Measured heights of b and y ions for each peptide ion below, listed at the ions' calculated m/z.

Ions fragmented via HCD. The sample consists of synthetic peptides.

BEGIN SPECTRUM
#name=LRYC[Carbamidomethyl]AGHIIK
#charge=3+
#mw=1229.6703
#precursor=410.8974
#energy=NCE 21
147.113 | 44 y1
255.674 | 20 y4++
260.197 | 16 y2
270.192 | 5 b2
284.184 | 10 y5++
297.147 | 12 b4++
319.703 | 3 y6++
332.665 | 8 b5++
361.176 | 4 b6++
373.281 | 18 y3
429.706 | 100 b7++
433.256 | 4 b3
481.250 | 7 y8++
486.248 | 81 b8++
510.340 | 16 y4
542.790 | 43 b9++
559.300 | 12 y9++
567.361 | 30 y5
593.286 | 12 b4
638.398 | 13 y6
664.324 | 5 b5
721.345 | 16 b6
858.404 | 11 b7
END SPECTRUM

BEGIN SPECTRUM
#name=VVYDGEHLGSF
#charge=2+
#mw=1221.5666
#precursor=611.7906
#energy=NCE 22
166.086 | 5 y1
199.144 | 40 b2
253.118 | 3 y2
310.140 | 1 y3
362.207 | 3 b3
477.234 | 2 b4
512.722 | 18 y9++
529.251 | 1 b10++
560.283 | 2 y5
562.256 | 4 y10++
689.325 | 1 y6
746.347 | 9 y7
800.357 | 2 b7
861.374 | 15 y8
913.441 | 2 b8
970.463 | 2 b9
1024.437 | 100 y9
1057.495 | 2 b10
1123.505 | 6 y10
END SPECTRUM

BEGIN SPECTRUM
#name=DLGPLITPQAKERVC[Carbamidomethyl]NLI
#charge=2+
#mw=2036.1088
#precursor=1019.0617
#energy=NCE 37
229.118 | 9 b2
286.140 | 13 b3
383.193 | 31 b4
496.277 | 32 b5
609.361 | 5 b6
664.361 | 15 y11++
710.401 | 6 b13++
710.408 | 6 b7
714.885 | 6 y12++
774.429 | 15 y6
876.495 | 3 y15++
903.472 | 10 y7
905.006 | 4 y16++
1031.567 | 10 y8
1102.604 | 16 y9
1230.662 | 7 y10
1327.715 | 100 y11
1428.763 | 34 y12
1541.847 | 5 y13
END SPECTRUM

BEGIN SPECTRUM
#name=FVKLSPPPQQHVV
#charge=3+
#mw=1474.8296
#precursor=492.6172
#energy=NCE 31
118.086 | 1 y1
217.155 | 3 y2
247.144 | 12 b2
288.181 | 3 b5++
336.708 | 54 b6++
354.214 | 17 y3
375.239 | 2 b3
385.234 | 9 b7++
402.722 | 10 y7++
433.760 | 1 b8++
451.248 | 11 y8++
482.272 | 9 y4
488.323 | 4 b4
575.355 | 55 b5
610.331 | 8 y5
615.354 | 3 y11++
672.408 | 24 b6
707.383 | 100 y6
804.436 | 39 y7
901.489 | 4 y8
988.521 | 1 y9
END SPECTRUM